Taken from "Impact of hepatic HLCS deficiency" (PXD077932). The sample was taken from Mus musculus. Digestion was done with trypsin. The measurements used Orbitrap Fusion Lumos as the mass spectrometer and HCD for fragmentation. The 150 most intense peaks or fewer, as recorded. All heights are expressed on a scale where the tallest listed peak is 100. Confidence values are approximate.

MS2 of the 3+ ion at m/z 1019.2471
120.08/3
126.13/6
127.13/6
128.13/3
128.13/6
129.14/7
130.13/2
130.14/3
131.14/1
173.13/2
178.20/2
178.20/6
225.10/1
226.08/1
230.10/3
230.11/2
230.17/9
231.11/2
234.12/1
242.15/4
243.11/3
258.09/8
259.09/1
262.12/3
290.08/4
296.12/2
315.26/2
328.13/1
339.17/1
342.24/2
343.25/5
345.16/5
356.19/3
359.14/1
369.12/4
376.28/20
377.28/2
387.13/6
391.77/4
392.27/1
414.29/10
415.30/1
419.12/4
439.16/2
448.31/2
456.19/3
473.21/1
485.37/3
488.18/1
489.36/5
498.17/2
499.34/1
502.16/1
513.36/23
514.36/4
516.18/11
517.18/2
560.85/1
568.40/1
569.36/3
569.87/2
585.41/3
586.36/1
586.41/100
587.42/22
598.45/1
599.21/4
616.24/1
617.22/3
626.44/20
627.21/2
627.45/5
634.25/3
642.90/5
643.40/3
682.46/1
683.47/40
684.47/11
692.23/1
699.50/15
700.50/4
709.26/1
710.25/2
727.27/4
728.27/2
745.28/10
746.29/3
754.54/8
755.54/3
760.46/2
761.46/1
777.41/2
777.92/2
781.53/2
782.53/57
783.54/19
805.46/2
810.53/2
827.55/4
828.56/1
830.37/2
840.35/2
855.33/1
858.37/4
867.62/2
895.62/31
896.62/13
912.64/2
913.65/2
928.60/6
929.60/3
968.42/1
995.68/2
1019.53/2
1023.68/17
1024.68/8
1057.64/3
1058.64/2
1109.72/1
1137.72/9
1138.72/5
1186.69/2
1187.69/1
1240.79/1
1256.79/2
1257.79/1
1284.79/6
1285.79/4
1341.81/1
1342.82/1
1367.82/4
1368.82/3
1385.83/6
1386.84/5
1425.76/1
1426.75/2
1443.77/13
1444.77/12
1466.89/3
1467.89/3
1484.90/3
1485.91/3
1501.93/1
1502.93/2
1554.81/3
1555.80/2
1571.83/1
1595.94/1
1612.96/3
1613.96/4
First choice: [TMT6plex]-LAVIGVLQNFTVQPC[Carbamidomethyl]EETQIPLK[TMT6plex] - secure
Mods: a TMT 6/10/11-plex tag on the N-terminus, carbamidomethylation on C15 and a TMT 6/10/11-plex tag on K23
Chemical formula: C133[13C]8H233N31[15N]2O39S
Precursor error: +0.0 ppm
Interpreted peaks:
imm(F): 120.08
reporter ion: 126.13
reporter ion: 127.13
reporter ion: 128.13
reporter ion: 128.13
reporter ion: 129.14
reporter ion: 130.13
reporter ion: 130.14
reporter ion: 131.14
int PC[Carbamidomethyl]-CO: 230.10
int TQ: 230.11
tag ion: 230.17
int NF-CO: 234.12
int LQ: 242.15
int QN: 243.11
int PC[Carbamidomethyl]: 258.09
int EE: 259.09
int NF: 262.12
int C[Carbamidomethyl]E: 290.08
a1: 315.26
b1: 343.25
int LQN: 356.19
int PC[Carbamidomethyl]E-H2O: 369.12
y1: 376.28
y1 isotope: 377.28
int PC[Carbamidomethyl]E: 387.13
b2: 414.29
b2 isotope: 415.30
int C[Carbamidomethyl]EE: 419.12
a3: 485.37
y2: 489.36
b3: 513.36
b3 isotope: 514.36
int PC[Carbamidomethyl]EE: 516.18
int PC[Carbamidomethyl]EE isotope: 517.18
y3-H2O: 568.40
y3: 586.41
y3 isotope: 587.42
a4: 598.45
int PC[Carbamidomethyl]EET: 617.22
b4: 626.44
b4 isotope: 627.45
y4-NH3: 682.46
b5: 683.47
b5 isotope: 684.47
y4: 699.50
y4 isotope: 700.50
int PC[Carbamidomethyl]EETQ: 745.28
int PC[Carbamidomethyl]EETQ isotope: 746.29
a6: 754.54
a6 isotope: 755.54
y11-H2O(2+): 777.41
y11-H2O(2+) isotope: 777.92
b6: 782.53
b6 isotope: 783.54
y5-NH3: 810.53
y5: 827.55
y5 isotope: 828.56
a7: 867.62
b7: 895.62
b7 isotope: 896.62
y6: 928.60
y6 isotope: 929.60
a8: 995.68
b8: 1023.68
b8 isotope: 1024.68
y7: 1057.64
y7 isotope: 1058.64
a9: 1109.72
b9: 1137.72
b9 isotope: 1138.72
y8: 1186.69
y8 isotope: 1187.69
a10: 1256.79
a10 isotope: 1257.79
b10: 1284.79
b10 isotope: 1285.79
b11-H2O: 1367.82
b11-H2O isotope: 1368.82
b11: 1385.83
b11 isotope: 1386.84
y10-H2O: 1425.76
y10-NH3: 1426.75
y10: 1443.77
y10 isotope: 1444.77
b12-H2O: 1466.89
b12-H2O isotope: 1467.89
b12: 1484.90
b12 isotope: 1485.91
y11-NH3: 1554.81
y11-NH3 isotope: 1555.80
y11: 1571.83
b13-NH3: 1595.94
b13: 1612.96
b13 isotope: 1613.96